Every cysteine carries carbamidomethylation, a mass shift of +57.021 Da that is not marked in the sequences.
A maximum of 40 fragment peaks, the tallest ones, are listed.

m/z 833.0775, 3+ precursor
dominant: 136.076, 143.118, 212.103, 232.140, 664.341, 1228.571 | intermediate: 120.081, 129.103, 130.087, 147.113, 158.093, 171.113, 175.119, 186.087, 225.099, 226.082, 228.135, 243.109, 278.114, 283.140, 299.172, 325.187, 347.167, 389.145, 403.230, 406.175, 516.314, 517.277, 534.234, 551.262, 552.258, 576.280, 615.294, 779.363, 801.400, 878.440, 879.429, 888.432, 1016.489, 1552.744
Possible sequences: {"AVQNYLANAPNLPDQSHFAVN[Deamidated]GR": 0.99}
Modifications: deamidation on N21
Mass error: -1.6 ppm
Intensity explained: 78%
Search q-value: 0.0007
Taxon: Planoprotostelium fungivorum
Precursor neutral mass: 2496.211 Da
Matched peaks: y2 232.140, internal PN 212.103, y11 1228.571, Y immonium 136.076, a2 143.118, y6 664.341, internal PNL 325.187, b3 299.172, internal QN 243.109, y5 517.277, internal QNY 406.175, b2 171.113, y9 1016.489, internal VQ 228.135, F immonium 120.081, y14 1552.744, y3 347.167, y8 888.432, b5 576.280, internal NY 278.114, y1-NH3 158.093, y1 175.119, internal AN 186.087, internal SH 225.099, internal NAP 283.140, y7 801.400

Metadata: Peptides were produced with trypsin as the protease. What were the spectra measured on? Q Exactive HF.